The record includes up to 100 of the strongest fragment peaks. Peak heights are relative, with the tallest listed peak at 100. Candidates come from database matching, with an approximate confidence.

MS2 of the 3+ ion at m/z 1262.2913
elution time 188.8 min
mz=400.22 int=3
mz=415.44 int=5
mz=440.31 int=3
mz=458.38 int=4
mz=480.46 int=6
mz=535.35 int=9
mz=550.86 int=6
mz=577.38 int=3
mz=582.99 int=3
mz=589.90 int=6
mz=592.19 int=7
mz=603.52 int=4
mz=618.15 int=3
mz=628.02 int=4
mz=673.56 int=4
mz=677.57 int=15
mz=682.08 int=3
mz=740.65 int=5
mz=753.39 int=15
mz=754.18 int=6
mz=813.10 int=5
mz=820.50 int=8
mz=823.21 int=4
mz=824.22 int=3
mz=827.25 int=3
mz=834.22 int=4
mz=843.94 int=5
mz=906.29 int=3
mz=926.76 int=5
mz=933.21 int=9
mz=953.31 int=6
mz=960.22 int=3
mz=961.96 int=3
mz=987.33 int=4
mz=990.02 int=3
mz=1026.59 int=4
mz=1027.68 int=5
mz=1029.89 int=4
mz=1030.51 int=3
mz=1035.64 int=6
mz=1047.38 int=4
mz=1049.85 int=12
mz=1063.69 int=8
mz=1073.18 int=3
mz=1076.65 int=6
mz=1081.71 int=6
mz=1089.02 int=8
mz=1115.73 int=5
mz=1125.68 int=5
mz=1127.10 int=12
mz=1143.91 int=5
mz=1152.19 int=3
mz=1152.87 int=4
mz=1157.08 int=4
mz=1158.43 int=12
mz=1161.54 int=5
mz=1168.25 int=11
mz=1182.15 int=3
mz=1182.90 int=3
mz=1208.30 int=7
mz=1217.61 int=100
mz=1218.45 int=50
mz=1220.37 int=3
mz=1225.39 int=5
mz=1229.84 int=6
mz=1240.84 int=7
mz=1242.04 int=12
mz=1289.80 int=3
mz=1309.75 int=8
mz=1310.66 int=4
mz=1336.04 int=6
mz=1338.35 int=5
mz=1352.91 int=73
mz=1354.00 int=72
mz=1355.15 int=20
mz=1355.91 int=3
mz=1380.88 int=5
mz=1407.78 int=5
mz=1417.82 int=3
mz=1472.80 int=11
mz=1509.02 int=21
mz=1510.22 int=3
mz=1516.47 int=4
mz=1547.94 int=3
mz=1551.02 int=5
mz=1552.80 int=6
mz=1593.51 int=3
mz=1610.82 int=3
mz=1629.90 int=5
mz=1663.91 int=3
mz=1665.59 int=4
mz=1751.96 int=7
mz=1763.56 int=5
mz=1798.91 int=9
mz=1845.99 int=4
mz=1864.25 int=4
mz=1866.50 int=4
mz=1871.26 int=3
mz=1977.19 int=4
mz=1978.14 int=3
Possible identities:
  [+229.1629]-VAFGSFDQTAVPVC[+57.0215]TLPQYAYDVTTAAMQTFR [90%]
Modified residues: a TMT 6/10/11-plex tag on the N-terminus and carbamidomethylation on C14 | Calculated mass: 3783.8480 Da | Matched intensity: 15% | Bonds covered: 6 of 31 | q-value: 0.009 | From protein: Dipeptidyl aminopeptidase B (PAPYR_5203, A0ABQ8UI67) | Residues: 269-300 | Taxon: Paratrimastix pyriformis | Observed mass: 3783.852 Da | Residues the ladder does not order: V1-S5, F6-Q8, T9-Y21, T24-A26, A27-R32
Marked peaks:
673.56 b5-H2O
753.39 y6
1026.59 y9
1063.69 b8-H2O
1081.71 b8
1125.68 y10
1240.84 y11
1352.91 b11 or y24²⁺
1547.94 y27²⁺

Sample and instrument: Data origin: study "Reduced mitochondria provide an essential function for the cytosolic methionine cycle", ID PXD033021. Sample source (organism): Paratrimastix pyriformis. Experimental condition: material: cells; tmt channels: differential centrifugation subcellular fractions (LOPIT). The protease here was trypsin. Instrument: Orbitrap Fusion, CID. Fragment masses are of low resolution, good to about 0.5 m/z.